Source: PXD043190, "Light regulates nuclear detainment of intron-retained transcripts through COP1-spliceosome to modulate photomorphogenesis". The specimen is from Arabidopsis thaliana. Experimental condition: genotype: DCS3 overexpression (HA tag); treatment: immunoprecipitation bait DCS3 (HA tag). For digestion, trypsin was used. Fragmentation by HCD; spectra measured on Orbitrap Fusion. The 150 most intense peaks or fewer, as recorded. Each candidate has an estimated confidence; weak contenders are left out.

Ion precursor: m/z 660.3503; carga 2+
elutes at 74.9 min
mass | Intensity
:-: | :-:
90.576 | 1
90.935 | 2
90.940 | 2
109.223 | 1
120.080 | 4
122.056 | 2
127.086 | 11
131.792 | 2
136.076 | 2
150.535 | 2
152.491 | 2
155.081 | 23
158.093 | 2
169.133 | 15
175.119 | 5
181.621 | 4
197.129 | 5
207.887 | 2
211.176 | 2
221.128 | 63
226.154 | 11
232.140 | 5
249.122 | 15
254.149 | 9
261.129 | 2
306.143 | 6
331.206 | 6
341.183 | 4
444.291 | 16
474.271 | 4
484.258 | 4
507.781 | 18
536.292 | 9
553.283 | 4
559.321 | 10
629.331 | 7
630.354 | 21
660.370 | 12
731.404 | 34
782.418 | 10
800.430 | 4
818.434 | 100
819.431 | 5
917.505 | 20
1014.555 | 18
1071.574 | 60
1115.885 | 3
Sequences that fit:
* TFGPVSTADIVGR [0.99]
Modifications: none
Chemical formula: C58H94N16O19
Calculated mass: 1318.6881 Da
Precursor error: -1.6 ppm
Intensity explained: 86%
Bond coverage: 11 of 12
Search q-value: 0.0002
Stretches of unproven order: T1-F2
Interpreted peaks: 120.080 -> imm. F | 127.086 -> int GP-CO | 155.081 -> int GP | 158.093 -> y1-NH3 | 169.133 -> int PV-CO | 175.119 -> y1 | 197.129 -> int PV | 221.128 -> a2 | 232.140 -> y2 | 249.122 -> b2 | 254.149 -> int GPV | 306.143 -> b3 | 331.206 -> y3 | 341.183 -> int GPVS | 444.291 -> y4 | 484.258 -> b5-H2O | 507.781 -> y10^2 | 536.292 -> y11^2 | 559.321 -> y5 | 630.354 -> y6 | 731.404 -> y7 | 800.430 -> y8-H2O | 818.434 -> y8 | 819.431 -> y8 M+1 | 917.505 -> y9 | 1014.555 -> y10 | 1071.574 -> y11